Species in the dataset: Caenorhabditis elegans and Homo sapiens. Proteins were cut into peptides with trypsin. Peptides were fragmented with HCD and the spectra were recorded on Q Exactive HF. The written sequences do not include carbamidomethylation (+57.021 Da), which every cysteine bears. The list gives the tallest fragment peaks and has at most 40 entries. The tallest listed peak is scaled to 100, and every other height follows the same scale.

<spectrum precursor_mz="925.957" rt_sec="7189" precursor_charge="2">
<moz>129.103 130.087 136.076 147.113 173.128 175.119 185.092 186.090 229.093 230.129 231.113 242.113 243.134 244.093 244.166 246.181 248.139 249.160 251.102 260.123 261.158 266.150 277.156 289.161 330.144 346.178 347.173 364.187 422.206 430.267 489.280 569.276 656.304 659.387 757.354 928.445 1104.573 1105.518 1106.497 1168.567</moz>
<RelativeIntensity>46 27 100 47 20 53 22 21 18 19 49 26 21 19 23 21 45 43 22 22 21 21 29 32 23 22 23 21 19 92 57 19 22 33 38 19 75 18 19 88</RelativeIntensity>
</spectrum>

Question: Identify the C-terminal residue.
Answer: Lysine (K).

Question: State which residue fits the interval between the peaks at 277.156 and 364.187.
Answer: A residue mass of 87.032, that of serine (S), matches the observed gap of 87.031.

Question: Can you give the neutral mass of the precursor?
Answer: Neutral mass = 2 × (m/z − 1.00728) = 1849.899 Da.

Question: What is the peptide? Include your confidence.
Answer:
1. LYSATFPNTVTSFM(+15.99)QK (confident)

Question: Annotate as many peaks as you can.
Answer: 129.103 y(1)-H2O; 130.087 y(1)-NH3; 136.076 immonium Y; 147.113 y(1); 242.113 int(SAT-H2O); 249.160 a(2); 260.123 int(SAT); 277.156 b(2); 346.178 b(3)-H2O; 364.187 b(3); 422.206 y(3); 569.276 y(4); 656.304 y(5); 757.354 y(6); 1104.573 y(10)-CH4SO; 1168.567 y(10)

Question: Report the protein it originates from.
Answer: ATP-dependent RNA helicase cgh-1 (cgh-1, Q95YF3, Caenorhabditis elegans), residues 221 to 236.

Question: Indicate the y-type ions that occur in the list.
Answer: y1, y3, y4, y5, y6 and y10.

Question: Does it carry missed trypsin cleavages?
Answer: None.

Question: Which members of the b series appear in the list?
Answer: b2 and b3.